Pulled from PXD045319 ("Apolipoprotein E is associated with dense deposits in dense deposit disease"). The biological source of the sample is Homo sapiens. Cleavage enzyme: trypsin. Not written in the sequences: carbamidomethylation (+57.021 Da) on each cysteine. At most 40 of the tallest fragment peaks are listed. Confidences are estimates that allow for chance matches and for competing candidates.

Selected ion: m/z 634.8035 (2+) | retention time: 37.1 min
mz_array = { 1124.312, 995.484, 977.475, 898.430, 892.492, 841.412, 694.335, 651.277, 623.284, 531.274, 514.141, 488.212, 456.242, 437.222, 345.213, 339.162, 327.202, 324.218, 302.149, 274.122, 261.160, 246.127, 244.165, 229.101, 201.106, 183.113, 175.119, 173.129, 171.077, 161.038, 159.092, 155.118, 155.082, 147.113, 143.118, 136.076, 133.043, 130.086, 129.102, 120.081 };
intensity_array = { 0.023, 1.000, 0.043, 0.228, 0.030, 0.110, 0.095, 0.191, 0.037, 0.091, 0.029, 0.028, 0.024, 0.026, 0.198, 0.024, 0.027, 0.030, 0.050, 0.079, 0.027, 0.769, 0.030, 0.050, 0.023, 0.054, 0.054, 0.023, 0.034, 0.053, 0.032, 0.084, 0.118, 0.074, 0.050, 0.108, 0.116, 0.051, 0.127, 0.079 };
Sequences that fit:
1. CLPGFYGEPTK (0.99)
Molecular formula: C58H85N13O17S
Intensity explained: 83%
Backbone bonds with an ion: 7 of 10
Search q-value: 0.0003
From protein: Laminin subunit alpha-2 (LAMA2, P24043)
Residues: 788-798
Species: Homo sapiens
Precursor neutral mass: 1267.592 Da
Stretches of unproven order: C1-L2, G7-E8, P9-T10
Peak assignments:
120.081: F immonium
129.102: y1-H2O
130.086: y1-NH3
133.043: a1
136.076: Y immonium
147.113: y1
155.082: int PG
246.127: a2
274.122: b2
302.149: int PGF
327.202: y3-H2O
339.162: y6-NH3 2+
345.213: y3
456.242: y4-H2O
531.274: y5
651.277: int PGFYGE
694.335: y6
841.412: y7
898.430: y8
977.475: y9-H2O
995.484: y9